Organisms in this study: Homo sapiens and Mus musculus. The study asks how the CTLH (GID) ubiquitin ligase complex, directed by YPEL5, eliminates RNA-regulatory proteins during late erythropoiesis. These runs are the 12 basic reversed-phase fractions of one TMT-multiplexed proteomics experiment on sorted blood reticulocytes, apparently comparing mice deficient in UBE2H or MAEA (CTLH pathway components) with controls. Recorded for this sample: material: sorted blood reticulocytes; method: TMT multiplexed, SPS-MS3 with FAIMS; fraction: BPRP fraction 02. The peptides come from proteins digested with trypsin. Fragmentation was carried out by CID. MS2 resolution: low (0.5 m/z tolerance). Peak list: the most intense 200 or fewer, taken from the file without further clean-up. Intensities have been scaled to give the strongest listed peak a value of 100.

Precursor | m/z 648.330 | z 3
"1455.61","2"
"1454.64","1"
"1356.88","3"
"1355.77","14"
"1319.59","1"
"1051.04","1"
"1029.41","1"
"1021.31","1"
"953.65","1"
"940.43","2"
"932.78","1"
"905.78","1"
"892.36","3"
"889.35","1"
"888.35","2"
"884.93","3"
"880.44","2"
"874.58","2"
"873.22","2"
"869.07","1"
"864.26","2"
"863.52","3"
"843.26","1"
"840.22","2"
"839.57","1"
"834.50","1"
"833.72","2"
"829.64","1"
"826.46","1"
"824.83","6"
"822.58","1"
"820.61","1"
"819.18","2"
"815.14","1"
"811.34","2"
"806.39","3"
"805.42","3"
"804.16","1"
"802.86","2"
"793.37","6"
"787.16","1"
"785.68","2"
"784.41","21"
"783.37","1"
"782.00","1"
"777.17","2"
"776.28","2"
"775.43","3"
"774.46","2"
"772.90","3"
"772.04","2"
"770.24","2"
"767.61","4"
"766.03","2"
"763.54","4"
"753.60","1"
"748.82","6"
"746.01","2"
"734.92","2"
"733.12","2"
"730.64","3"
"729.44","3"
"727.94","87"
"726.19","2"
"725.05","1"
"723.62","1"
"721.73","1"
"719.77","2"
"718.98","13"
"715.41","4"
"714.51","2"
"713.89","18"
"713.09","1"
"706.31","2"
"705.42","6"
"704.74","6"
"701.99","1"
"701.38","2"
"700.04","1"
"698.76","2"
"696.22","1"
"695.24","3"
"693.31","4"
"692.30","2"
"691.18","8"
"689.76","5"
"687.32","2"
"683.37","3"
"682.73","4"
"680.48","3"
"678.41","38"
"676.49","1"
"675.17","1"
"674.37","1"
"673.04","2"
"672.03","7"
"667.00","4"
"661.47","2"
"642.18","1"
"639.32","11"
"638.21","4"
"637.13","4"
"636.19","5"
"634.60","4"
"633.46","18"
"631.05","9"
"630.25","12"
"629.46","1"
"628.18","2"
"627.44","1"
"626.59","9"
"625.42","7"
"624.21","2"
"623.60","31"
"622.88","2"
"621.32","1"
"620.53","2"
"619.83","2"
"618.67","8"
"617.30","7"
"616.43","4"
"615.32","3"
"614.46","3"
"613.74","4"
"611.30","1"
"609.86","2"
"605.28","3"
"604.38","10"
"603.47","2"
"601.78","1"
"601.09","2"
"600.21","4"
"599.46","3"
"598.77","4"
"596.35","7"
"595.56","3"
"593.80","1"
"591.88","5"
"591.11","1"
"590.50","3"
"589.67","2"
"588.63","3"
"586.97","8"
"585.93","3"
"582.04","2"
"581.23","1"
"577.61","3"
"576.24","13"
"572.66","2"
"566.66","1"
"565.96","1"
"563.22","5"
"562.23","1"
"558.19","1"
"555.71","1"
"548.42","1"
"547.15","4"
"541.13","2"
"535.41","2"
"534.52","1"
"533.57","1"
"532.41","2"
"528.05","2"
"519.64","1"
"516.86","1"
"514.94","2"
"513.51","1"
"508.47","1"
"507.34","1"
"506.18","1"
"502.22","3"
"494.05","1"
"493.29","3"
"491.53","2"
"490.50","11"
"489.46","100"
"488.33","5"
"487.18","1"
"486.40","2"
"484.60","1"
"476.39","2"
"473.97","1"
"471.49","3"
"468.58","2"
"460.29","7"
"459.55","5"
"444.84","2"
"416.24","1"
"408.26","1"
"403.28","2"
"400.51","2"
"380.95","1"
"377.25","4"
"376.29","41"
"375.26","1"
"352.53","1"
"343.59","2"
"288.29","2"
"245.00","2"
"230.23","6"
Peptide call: VVSNFMDFDENGVLK[+229.1629]
How sure: 0.99
Mods: a TMT 6/10/11-plex tag on K15
Chemical formula: C84[13C]4H136N19[15N]O27S
Monoisotopic mass: 1941.9709 Da
Explained intensity: 41%
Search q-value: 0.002
From protein: Cytosolic 5'-nucleotidase 3A (Nt5c3a, Q9D020)
Protein's organism: Mus musculus
Measured neutral mass: 1941.968 Da
Order not fixed by the main ion series: V1-M6, D9-G12
Fragment ions: 376.29 y1, 377.25 y1 isotope, 489.46 y2, 490.50 y2 isotope, 576.24 y8++, 588.63 y3, 633.46 y9++, 678.41 b6 or b12++, 718.98 b13-H2O++, 727.94 b13++, 784.41 b14++, 793.37 b7, 940.43 b8, 1355.77 b12, 1356.88 b12 isotope